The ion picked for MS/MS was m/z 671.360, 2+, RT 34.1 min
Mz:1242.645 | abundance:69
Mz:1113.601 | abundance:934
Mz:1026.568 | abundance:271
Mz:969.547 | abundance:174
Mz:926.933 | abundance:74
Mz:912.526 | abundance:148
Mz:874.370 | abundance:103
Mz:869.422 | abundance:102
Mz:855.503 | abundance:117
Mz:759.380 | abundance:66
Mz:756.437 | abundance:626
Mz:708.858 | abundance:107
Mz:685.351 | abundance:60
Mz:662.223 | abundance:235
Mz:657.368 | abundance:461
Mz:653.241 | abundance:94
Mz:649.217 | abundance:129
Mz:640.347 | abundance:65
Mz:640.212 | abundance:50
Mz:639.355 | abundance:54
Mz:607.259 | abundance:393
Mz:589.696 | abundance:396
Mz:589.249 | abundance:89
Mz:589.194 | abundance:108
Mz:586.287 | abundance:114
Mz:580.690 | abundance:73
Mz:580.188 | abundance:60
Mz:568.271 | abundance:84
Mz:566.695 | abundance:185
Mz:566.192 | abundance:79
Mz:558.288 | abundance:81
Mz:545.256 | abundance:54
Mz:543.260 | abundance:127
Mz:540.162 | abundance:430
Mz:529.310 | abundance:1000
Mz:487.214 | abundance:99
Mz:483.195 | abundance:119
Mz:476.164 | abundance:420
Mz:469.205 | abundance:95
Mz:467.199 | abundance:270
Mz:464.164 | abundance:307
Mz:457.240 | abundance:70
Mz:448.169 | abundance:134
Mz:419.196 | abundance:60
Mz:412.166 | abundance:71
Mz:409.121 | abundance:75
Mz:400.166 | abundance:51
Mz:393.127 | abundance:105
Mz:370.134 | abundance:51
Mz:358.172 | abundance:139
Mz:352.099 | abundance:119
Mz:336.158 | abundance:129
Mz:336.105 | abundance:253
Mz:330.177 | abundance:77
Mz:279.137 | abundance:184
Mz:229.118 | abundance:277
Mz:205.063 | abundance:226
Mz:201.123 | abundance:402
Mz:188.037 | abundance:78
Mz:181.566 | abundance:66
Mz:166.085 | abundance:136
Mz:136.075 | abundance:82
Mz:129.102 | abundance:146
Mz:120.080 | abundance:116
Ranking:
1) VESGGGVVQPGRSL | confident, 99%
Modified residues: none | Chemical formula: C56H96N18O20 | Bonds covered: 9 of 13 | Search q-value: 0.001 | Precursor neutral mass: 1340.705 Da | Stretches of unproven order: P10-L14
Fragment matches:
- y5, 529.310
- y6 +Q, 657.368
- y7 +V, 756.437
- y8 +V, 855.503
- y9 +G, 912.526
- y10 +G, 969.547
- y11 +G, 1026.568
- y12 +S, 1113.601
- y13 +E, 1242.645
- b2 +VE, 229.118
- b6, 487.214
- b7 +V, 586.287
- b8 +V, 685.351
- y6-H2O, 639.355
- y6-NH3, 640.347
- b6-H2O, 469.205
- b7-H2O, 568.271
- a2, 201.123
- a7, 558.288

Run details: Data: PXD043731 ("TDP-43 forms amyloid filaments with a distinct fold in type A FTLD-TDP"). The biological source of the sample is Homo sapiens. Proteins were proteolysed with chymotrypsin. MS2 spectra: HCD, acquired on Orbitrap Eclipse.